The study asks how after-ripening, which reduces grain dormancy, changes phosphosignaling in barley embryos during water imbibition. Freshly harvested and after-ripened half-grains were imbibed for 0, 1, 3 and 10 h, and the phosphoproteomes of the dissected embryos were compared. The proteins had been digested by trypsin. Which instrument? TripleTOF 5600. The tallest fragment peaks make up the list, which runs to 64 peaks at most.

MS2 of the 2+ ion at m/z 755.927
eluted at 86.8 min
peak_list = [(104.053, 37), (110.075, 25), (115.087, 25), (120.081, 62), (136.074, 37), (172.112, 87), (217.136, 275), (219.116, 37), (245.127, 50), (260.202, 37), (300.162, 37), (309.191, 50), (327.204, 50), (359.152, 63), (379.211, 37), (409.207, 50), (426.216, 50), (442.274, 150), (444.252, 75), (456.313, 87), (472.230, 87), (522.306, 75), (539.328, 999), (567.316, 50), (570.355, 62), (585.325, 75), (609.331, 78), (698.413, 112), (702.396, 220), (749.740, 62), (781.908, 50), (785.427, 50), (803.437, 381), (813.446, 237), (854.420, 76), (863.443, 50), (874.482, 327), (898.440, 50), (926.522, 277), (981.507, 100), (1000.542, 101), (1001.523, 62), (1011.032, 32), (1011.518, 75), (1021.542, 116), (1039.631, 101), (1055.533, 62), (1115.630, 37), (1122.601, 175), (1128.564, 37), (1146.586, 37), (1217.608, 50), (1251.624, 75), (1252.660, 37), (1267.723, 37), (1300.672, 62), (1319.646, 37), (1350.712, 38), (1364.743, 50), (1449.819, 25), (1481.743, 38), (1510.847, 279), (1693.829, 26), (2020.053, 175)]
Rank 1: ATADLLLGADNPVIK (secure)
Modifications: none
Intensity explained: 24%
Observed mass: 1509.839 Da
Peaks accounted for:
- 260.202: y2
- 359.152: b4
- 456.313: y4
- 567.316: b6-18
- 570.355: y5
- 585.325: b6
- 698.413: b7
- 813.446: y8
- 926.522: y9
- 1039.631: y10
- 1055.533: b11
- 1267.723: y12
- 1364.743: b14
- 1510.847: parent